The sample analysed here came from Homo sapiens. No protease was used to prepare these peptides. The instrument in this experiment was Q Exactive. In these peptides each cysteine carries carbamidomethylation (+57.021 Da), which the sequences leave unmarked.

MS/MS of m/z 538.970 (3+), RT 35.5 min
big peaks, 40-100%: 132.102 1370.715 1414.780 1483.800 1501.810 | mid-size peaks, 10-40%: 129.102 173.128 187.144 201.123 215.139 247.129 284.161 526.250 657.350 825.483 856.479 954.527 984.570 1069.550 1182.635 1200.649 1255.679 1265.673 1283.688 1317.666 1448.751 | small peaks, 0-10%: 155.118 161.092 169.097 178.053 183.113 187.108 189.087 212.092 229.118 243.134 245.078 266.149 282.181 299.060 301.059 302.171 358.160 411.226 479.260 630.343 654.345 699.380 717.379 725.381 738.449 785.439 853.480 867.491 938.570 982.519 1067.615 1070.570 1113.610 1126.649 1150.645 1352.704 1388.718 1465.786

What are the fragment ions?
y1 +L 132.102, y2 +D 247.129, y6 657.350, y7 +K 785.439, y8 +A 856.479, y9 +K 984.570, y10 +E 1113.610, y11 +S 1200.649, y13 +TL 1414.780, y14 +S 1501.810, b2 +LS 201.123, b3 +T 302.171, b11 1126.649, b14 +LED 1483.800, y2-H2O 229.118, y3-H2O 358.160, y11-H2O 1182.635, y13-NH3++ 699.380, b2-H2O 183.113, b3-H2O 284.161, b14-H2O 1465.786, a2 173.128, internal-ST-CO 161.092, internal-PA 169.097, internal-TL-CO 187.144, internal-ST 189.087, internal-TL 215.139, internal-LE 243.134, internal-ED 245.078, internal-PAL 282.181, internal-PALE 411.226, internal-PALED 526.250

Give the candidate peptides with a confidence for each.
1. LSTLSEKAKPALEDL | 0.99